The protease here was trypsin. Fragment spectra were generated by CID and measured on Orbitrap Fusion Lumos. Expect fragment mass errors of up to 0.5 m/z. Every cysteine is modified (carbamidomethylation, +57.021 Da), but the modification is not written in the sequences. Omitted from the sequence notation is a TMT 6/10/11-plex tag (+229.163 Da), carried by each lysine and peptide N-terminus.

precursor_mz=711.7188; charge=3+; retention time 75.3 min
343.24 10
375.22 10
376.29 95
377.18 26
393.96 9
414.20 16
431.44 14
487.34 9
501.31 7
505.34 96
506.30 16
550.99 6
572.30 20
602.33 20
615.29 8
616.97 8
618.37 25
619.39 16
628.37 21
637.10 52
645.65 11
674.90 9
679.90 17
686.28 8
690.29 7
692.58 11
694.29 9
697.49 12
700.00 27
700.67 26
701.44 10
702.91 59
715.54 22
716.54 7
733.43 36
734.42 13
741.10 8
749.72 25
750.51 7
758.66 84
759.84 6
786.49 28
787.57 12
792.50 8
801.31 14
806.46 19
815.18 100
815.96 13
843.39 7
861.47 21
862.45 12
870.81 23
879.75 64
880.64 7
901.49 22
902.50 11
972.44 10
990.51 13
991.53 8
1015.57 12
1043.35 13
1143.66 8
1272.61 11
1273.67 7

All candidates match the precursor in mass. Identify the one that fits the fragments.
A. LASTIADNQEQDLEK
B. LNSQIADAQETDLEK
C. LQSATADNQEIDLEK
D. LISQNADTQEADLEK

A
The number of matched b and y ions is 18 for A, 6 for B, 6 for C and 6 for D.

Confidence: almost certain
Interpreted peaks: 376.29 -> y1; 505.34 -> y2; 618.37 -> y3; 733.43 -> y4; 861.47 -> y5; 431.44 -> y5++; 990.51 -> y6; 616.97 -> y8++; 343.24 -> b1; 414.20 -> b2; 501.31 -> b3; 602.33 -> b4; 715.54 -> b5; 786.49 -> b6; 901.49 -> b7; 1015.57 -> b8; 1143.66 -> b9; 572.30 -> b9++; 1272.61 -> b10; 637.10 -> b10++; 758.66 -> b12++; 815.18 -> b13++; 879.75 -> b14++; 487.34 -> y2-H2O; 843.39 -> y5-H2O; 550.99 -> y7-H2O++; 697.49 -> b5-H2O; 377.18 -> y1 isotope; 506.30 -> y2 isotope; 716.54 -> b5 isotope; 734.42 -> y4 isotope; 787.57 -> b6 isotope; 862.45 -> y5 isotope; 902.50 -> b7 isotope; 991.53 -> y6 isotope; 1273.67 -> b10 isotope